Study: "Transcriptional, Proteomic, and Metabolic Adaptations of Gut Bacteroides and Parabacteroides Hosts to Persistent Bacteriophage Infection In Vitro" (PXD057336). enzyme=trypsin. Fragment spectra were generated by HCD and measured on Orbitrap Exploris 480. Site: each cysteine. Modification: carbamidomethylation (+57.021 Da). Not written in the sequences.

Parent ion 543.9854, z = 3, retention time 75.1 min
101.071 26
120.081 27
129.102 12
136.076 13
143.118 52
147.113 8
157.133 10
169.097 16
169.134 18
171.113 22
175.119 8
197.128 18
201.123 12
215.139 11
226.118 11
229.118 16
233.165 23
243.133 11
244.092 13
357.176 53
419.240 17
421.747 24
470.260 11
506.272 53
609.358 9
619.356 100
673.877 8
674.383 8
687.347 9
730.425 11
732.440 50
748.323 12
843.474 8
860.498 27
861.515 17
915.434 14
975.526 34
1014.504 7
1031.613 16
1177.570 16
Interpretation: AVLESVGITDVLAKSK (strong, 90%)
PTMs: none | Molecular formula: C72H128N18O24 | Explained intensity: 20% | Precursor neutral mass: 1628.934 Da
Explained peaks: 143.118 = a2, 171.113 = b2, 861.515 = y8, 1031.613 = y10, 129.102 = y1-H2O, 730.425 = y14++, 609.358 = y12++, 147.113 = y1, 674.383 = y13++ 13C, 673.877 = y13++
Likely interfering peptide: IDQIISPFR [z=2] - 175.119 = y1, 229.118 = b2, 357.176 = b3, 419.240 = y3, 470.260 = b4, 506.272 = y4, 619.356 = y5, 732.440 = y6, 860.498 = y7, 975.526 = y8